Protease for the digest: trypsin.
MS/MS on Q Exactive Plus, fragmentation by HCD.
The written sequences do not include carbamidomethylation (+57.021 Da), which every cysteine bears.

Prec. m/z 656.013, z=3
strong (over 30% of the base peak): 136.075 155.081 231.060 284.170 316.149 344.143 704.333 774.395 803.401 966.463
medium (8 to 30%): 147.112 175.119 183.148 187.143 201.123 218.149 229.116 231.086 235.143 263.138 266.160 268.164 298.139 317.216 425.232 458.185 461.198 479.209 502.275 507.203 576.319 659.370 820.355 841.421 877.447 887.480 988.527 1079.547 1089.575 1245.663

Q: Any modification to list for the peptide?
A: No, none to report.

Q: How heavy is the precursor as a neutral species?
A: Mass (neutral) 1965.017 Da, computed as (m/z − 1.00728) × 3.

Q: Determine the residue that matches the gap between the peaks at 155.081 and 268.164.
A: The step is 113.083; leucine or isoleucine (L/I) has residue mass 113.084 and matches it.

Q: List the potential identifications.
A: GPLQTSHGVTTIDENVVAK
Confidence: 0.99

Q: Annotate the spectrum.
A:
147.11 y1+
155.08 b2+
201.12 y2-NH3+
218.15 y2+
229.12 internal ID
268.16 b3+
317.22 y3+
458.19 internal DENV
659.37 y6+
704.33 b7-NH3+
774.40 y7+
841.42 y16-NH3++
877.45 b9+
887.48 y8+
988.53 y9+
1079.55 b11+
1089.58 y10+
1245.66 y12+

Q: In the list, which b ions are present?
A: b2, b3, b9 and b11.

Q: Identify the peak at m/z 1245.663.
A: The signal at m/z 1245.663 is annotated y12+: the last 12 residues (GVTTIDENVVAK), charge 1+.

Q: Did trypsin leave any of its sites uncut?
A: Missed sites: 0.

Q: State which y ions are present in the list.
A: y1, y2, y3, y6, y7, y8, y9, y10 and y12.